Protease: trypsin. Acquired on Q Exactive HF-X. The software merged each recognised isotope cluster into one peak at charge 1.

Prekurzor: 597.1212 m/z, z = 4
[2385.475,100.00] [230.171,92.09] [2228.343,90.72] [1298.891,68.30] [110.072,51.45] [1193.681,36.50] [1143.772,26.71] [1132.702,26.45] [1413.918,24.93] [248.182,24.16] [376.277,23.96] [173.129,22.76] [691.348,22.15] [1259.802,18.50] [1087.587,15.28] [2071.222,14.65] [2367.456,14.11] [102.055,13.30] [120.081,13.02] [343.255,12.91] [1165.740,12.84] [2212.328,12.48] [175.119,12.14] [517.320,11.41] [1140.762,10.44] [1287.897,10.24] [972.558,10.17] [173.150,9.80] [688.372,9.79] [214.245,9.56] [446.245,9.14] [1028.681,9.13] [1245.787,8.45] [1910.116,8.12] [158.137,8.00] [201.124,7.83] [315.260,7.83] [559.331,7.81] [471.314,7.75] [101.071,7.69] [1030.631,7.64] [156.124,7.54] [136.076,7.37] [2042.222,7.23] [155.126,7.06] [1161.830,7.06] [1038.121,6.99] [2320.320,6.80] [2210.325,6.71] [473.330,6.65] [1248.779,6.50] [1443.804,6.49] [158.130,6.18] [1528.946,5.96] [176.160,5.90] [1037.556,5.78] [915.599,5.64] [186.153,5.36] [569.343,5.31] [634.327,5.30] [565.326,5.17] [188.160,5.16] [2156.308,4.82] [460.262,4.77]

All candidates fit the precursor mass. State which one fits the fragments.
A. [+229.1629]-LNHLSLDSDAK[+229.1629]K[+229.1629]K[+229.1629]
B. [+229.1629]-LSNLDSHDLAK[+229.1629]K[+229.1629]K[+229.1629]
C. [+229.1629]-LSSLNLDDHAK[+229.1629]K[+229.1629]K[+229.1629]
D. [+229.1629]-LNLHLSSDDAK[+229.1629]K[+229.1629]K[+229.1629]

C ([+229.1629]-LSSLNLDDHAK[+229.1629]K[+229.1629]K[+229.1629]). b and y ions with a match: 3 for A, 3 for B, 9 for C and 3 for D.

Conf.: 99%
Fragment matches: 376.28 (y1 +K[+229.1629]); 1161.83 (y4 +AK[+229.1629]K[+229.1629]); 1298.89 (y5 +H); 1413.92 (y6 +D); 1528.95 (y7 +D); 343.26 (b1 +[+229.1629]-L); 517.32 (b3 +SS); 972.56 (b7); 1087.59 (b8 +D); 315.26 (a1); 2385.48 (prec); 110.07 (Imm-H); 230.17 (intact tag)